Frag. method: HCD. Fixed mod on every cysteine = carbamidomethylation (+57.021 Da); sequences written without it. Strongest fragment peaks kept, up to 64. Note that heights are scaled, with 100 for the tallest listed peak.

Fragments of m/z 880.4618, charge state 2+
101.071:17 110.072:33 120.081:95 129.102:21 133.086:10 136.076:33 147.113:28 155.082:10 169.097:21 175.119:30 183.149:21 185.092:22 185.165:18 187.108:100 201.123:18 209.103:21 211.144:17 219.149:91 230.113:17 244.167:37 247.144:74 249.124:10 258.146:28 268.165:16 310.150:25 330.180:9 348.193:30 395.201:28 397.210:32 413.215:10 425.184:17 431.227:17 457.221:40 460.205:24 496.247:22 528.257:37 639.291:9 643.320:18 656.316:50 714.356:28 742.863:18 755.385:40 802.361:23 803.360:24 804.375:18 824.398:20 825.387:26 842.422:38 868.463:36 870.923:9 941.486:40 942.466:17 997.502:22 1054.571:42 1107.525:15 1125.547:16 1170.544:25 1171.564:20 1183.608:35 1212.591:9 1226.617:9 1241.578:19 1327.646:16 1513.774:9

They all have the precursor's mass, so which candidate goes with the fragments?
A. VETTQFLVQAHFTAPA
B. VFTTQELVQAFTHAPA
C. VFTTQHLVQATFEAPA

B
The b and y ions that match come to 7 for A, 13 for B and 8 for C.

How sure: probable
Interpreted peaks: 101.071 immonium Q; 110.072 immonium H; 120.081 immonium F; 169.097 y2-H2O; 187.108 y2; 209.103 int(HA); 219.149 a2; 230.113 int(TQ); 247.144 b2; 249.124 int(FT); 258.146 y3; 310.150 int(THA); 330.180 b3-H2O; 348.193 b3; 395.201 y4; 431.227 b4-H2O; 457.221 int(AFTH); 460.205 int(TTQE); 496.247 y5; 643.320 y6; 714.356 y7; 824.398 y8-H2O; 825.387 y8-NH3; 842.422 y8; 941.486 y9; 1054.571 y10; 1183.608 y11; 1513.774 y14